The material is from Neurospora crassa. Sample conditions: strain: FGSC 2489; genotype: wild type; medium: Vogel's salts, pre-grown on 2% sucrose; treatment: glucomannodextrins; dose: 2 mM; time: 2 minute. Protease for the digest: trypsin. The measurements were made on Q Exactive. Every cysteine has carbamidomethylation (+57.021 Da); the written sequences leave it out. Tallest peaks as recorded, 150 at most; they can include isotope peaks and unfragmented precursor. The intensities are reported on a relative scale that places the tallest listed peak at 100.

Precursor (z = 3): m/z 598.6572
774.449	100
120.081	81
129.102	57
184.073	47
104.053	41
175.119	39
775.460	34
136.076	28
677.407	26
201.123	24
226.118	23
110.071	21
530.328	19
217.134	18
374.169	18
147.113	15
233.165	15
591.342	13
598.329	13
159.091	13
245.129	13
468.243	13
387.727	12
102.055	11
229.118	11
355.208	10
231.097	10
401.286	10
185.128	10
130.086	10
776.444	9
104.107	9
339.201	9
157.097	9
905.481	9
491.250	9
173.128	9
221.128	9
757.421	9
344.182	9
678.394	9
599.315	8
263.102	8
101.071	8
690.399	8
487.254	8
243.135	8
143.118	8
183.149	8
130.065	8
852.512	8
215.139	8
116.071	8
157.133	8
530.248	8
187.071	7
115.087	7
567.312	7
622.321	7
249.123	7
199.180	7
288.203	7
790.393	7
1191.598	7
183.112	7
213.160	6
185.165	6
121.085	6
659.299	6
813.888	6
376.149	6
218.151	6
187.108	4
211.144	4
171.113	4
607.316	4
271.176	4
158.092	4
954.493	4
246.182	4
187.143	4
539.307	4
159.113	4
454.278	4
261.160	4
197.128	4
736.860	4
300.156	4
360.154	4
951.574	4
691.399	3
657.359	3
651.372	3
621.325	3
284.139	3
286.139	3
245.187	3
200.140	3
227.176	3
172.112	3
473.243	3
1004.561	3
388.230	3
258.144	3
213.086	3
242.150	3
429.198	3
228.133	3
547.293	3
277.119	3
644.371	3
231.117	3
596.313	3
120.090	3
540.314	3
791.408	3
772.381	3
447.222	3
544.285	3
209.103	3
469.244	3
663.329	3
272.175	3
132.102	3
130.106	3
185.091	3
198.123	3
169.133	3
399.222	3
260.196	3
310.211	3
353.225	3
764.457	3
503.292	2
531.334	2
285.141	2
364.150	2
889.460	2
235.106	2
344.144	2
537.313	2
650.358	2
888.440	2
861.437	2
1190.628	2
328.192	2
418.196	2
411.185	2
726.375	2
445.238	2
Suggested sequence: IFTELADVMPFEILR
How sure: 99%
Close rivals: none found
Formula: C84H132N18O23S | Calculated monoisotopic mass: 1792.9433 Da | Organism: Neurospora crassa | Order taken from the database: I1-F2, T3-E4, A6-D7
Assignments:
y1: 175.119
y2: 288.203
y3: 401.286
y4: 530.328
y5: 677.407
y5^2: 339.201
y6: 774.449
y6^2: 387.727
y7: 905.481
y8: 1004.561
y10: 1190.628
b2: 261.160
b4: 491.250
b7: 790.393
b8: 889.460
y1-17: 158.092
y2-17: 271.176
y6-17: 757.421
b4-18: 473.243
b6-18: 657.359
b7-18: 772.381
a2: 233.165
internal-ADV: 286.139
internal-LAD: 300.156
internal-TEL: 344.182
internal-PFE: 374.169
internal-LADV: 399.222
internal-ELAD: 429.198
internal-PFEI: 487.254
imm(E): 102.055
imm(M): 104.053
imm(F): 120.081
imm(F) M+1: 121.085
y6^2 M+1: 388.230
y4 M+1: 531.334